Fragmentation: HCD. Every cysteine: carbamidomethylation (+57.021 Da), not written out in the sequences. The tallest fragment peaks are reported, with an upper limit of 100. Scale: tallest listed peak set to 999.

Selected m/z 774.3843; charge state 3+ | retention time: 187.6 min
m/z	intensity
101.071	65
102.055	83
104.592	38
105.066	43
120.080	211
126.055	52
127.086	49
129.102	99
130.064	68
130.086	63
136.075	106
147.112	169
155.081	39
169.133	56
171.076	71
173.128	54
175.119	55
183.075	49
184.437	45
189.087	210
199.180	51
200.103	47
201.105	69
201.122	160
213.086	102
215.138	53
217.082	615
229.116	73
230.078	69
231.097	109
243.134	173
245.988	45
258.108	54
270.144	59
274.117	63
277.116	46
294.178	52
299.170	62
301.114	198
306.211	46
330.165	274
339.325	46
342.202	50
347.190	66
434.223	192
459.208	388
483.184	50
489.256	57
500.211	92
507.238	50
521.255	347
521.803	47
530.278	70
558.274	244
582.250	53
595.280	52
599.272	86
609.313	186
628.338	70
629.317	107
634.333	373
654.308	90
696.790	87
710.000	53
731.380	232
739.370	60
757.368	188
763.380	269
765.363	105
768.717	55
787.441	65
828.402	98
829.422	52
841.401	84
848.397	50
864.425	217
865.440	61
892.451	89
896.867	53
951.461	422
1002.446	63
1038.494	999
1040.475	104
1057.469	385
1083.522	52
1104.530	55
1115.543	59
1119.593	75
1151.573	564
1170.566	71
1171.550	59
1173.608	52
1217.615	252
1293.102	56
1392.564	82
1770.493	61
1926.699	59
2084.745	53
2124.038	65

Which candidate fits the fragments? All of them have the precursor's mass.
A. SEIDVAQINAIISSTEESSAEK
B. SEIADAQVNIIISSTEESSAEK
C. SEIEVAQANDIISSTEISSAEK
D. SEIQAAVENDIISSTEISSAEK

C, which is SEIEVAQANDIISSTEISSAEK.

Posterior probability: 99%
Ions assigned: y1 (147.112) | y3 (347.190) | y4 (434.223) | y5 (521.255) | y6 (634.333) | y7 (763.380) | y8 (864.425) | y9 (951.461) | y10 (1038.494) | y11 (1151.573) | b2 (217.082) | b3 (330.165) | b4 (459.208) | b5 (558.274) | b6 (629.317) | b7 (757.368) | b8 (828.402) | b10 (1057.469) | b11 (1170.566) | y1-H2O (129.102) | y1-NH3 (130.086) | b7-H2O (739.370) | a2 (189.087) | a5 (530.278) | p-NH3+++ (768.717) | internal IS-CO (173.128) | internal AQ (200.103) | internal IS (201.122) | internal TE-H2O (213.086) | internal EI-CO (215.138) | internal EV (229.116) | internal ND (230.078) | internal TE (231.097) | internal EI (243.134) | internal VAQ (299.170) | internal AND (301.114) | internal IEV (342.202) | imm(Q) (101.071) | imm(E) (102.055)